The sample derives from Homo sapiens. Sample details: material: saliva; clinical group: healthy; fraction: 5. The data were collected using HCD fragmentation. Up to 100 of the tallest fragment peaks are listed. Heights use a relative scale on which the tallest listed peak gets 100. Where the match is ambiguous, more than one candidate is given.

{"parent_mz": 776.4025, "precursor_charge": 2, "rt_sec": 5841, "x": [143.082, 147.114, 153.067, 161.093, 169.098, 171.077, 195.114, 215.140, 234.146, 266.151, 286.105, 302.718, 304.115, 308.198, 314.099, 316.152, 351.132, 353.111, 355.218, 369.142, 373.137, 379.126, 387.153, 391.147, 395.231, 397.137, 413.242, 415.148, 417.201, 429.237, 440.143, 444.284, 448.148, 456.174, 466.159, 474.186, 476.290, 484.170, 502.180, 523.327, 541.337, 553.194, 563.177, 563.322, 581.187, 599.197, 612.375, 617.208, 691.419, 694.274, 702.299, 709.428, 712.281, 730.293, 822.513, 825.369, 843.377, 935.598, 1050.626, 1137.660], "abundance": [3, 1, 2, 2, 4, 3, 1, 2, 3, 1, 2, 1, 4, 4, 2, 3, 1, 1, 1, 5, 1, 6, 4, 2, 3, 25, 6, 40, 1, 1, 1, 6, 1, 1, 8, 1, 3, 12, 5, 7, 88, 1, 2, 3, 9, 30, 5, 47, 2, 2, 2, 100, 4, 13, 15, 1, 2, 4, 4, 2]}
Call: (pyro)-QDSTSDLIPAPPLSK [99%]
Elemental formula: C68H110N16O25
Calculated monoisotopic mass: 1550.7828 Da
Precursor mass error: +4.9 ppm
Intensity explained: 88%
Bonds covered: 11 of 14
Neutral mass: 1550.790 Da
Order taken from the database: Q1-S3, P12-L13
Assignments: y1 (147.114), int(PA) (169.098), int(PP) (195.114), y2 (234.146), int(PAP) (266.151), a3 (286.105), int(DST) (304.115), int(PPL) (308.198), b3 (314.099), int(SDL) (316.152), y7(2+) (355.218), a4 (387.153), int(DSTS) (391.147), int(PPLS) (395.231), b4-H2O (397.137), b4 (415.148), int(TSDL) (417.201), int(SDLI) (429.237), y4 (444.284), a5 (474.186), int(PAPPL) (476.290), b5-H2O (484.170), b5 (502.180), y5-H2O (523.327), y5 (541.337), int(PAPPLS) (563.322), b6-H2O (599.197), y6 (612.375), b6 (617.208), y7-H2O (691.419), a7 (702.299), y7 (709.428), b7-H2O (712.281), b7 (730.293), y8 (822.513), b8-H2O (825.369), b8 (843.377), y9 (935.598), y10 (1050.626), y11 (1137.660)